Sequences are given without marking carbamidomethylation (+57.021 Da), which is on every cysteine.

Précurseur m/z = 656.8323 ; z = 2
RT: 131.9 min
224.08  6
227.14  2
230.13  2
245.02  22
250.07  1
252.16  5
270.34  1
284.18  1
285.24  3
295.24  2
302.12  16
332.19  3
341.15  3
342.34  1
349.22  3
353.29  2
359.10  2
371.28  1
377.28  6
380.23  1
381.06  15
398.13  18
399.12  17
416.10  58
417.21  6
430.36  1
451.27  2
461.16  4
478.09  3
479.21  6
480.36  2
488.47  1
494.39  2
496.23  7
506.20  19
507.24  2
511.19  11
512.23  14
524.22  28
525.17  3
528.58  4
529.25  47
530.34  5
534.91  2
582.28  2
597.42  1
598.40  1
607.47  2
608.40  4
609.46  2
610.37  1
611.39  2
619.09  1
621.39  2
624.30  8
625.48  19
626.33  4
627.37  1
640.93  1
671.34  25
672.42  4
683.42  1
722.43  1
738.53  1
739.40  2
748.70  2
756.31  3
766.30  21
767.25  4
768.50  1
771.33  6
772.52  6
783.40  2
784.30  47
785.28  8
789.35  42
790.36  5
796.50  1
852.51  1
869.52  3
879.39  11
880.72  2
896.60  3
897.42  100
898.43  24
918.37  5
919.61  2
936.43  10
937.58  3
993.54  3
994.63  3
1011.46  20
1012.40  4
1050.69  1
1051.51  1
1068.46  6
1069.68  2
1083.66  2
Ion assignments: 245.02: y2, 302.12: y3, 416.10: y4, 529.25: y5, 789.35: y7, 936.43: y8, 524.22: b5, 671.34: b6, 784.30: b7, 897.42: b8, 1011.46: b9, 1068.46: b10, 227.14: y2-H2O, 398.13: y4-H2O, 511.19: y5-H2O, 512.23: y5-NH3, 624.30: y6-H2O, 771.33: y7-H2O, 918.37: y8-H2O, 359.10: b4-H2O, 506.20: b5-H2O, 766.30: b7-H2O, 879.39: b8-H2O, 993.54: b9-H2O, 349.22: a4, 496.23: a5, 756.31: a7, 417.21: y4 isotope, 507.24: b5-H2O isotope, 525.17: b5 isotope, 530.34: y5 isotope, 672.42: b6 isotope, 767.25: b7-H2O isotope, 785.28: b7 isotope, 790.36: y7 isotope, 898.43: b8 isotope, 937.58: y8 isotope, 1012.40: b9 isotope
Proposed peptides: {"TGAFFFLINGPE": "confident"}
Modifications: none
Molecular formula: C64H89N13O17
Theoretical neutral mass: 1311.6499 Da
Backbone bonds with an ion: 7 of 11
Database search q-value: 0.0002
Protein: Cell division cycle protein 48 (cdc48, Q9P3A7)
Location: 282-293
Taxon: Schizosaccharomyces pombe

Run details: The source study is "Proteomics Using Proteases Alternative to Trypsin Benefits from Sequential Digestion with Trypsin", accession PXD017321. The sample is from Schizosaccharomyces pombe OY26. Conditions of this sample: strain: oy26; material: whole cell lysate; extract: in-gel digest with GluC. Proteolytic enzyme: Glu-C. Fragmentation by CID; spectra measured on LTQ Orbitrap Elite. The fragment scans are low resolution (about ±0.5 m/z).